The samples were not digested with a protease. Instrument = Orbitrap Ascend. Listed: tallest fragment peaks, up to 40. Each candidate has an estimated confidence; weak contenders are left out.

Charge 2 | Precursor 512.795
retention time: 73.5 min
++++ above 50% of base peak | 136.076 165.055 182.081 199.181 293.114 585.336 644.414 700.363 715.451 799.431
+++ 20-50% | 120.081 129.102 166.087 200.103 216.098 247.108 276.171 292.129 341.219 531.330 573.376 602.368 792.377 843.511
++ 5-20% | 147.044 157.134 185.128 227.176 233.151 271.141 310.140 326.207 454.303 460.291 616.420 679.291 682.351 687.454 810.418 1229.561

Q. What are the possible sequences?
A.
* FKALIAAQY [high]

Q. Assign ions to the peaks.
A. y1 at 182.081; y2 at 310.140; b2 at 276.171; b4 at 460.291; b5 at 573.376; b6 at 644.414; b7 at 715.451; b8 at 843.511; y2-H2O at 292.129; y2-NH3 at 293.114; a6 at 616.420; a7 at 687.454; int. AAQ at 271.141; immonium F at 120.081; immonium Y at 136.076

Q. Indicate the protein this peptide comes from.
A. Elongation factor 1-gamma (EEF1G, P26641), residues 16 to 24.

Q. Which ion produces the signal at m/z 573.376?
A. That peak, m/z 573.376, is b5: the first 5 residues (FKALI), charge 1+.